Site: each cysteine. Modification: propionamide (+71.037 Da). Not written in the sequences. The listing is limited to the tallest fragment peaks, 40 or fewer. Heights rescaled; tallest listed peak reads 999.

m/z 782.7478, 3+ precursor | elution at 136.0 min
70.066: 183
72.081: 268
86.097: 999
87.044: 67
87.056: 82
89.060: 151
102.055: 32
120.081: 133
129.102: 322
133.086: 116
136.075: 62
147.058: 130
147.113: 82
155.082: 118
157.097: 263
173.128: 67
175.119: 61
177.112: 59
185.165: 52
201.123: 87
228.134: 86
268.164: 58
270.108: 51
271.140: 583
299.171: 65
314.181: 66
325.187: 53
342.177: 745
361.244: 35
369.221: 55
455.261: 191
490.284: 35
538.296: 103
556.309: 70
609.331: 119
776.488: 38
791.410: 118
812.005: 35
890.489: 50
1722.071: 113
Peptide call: [+43.0058]-INALTAASEAACLIVSVDETIK
How sure: 40%
Precursor neutral mass: 2345.222 Da
Peak labels:
70.066: 183 = unknown
72.081: 268 = imm V
86.097: 999 = imm L/I
87.044: 67 = unknown
87.056: 82 = imm N
89.060: 151 = unknown
102.055: 32 = imm E
120.081: 133 = unknown
129.102: 322 = a1+
133.086: 116 = unknown
136.075: 62 = unknown
147.058: 130 = unknown
147.113: 82 = y1+
155.082: 118 = unknown
157.097: 263 = b1+
173.128: 67 = unknown
175.119: 61 = unknown
177.112: 59 = unknown
185.165: 52 = unknown
201.123: 87 = unknown
228.134: 86 = unknown
268.164: 58 = unknown
270.108: 51 = unknown
271.140: 583 = b2+
299.171: 65 = internal NAL
314.181: 66 = a3+
325.187: 53 = unknown
342.177: 745 = b3+
361.244: 35 = y3+
369.221: 55 = unknown
455.261: 191 = b4+
490.284: 35 = y4+
538.296: 103 = b5-H2O+
556.309: 70 = b5+
609.331: 119 = b6-H2O+
776.488: 38 = unknown
791.410: 118 = y7+
812.005: 35 = unknown
890.489: 50 = y8+
1722.071: 113 = unknown

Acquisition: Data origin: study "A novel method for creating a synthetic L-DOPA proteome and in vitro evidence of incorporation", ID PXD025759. The sample was obtained from Homo sapiens. The sample: strain: SH-SY5Y; material: cell lysate tryptic digest (pooled, untreated cells); treatment: tyrosinase conversion; dose: tyrosinase:peptide 1:1. The proteins were cleaved with trypsin. The experiment used Q Exactive as its mass spectrometer.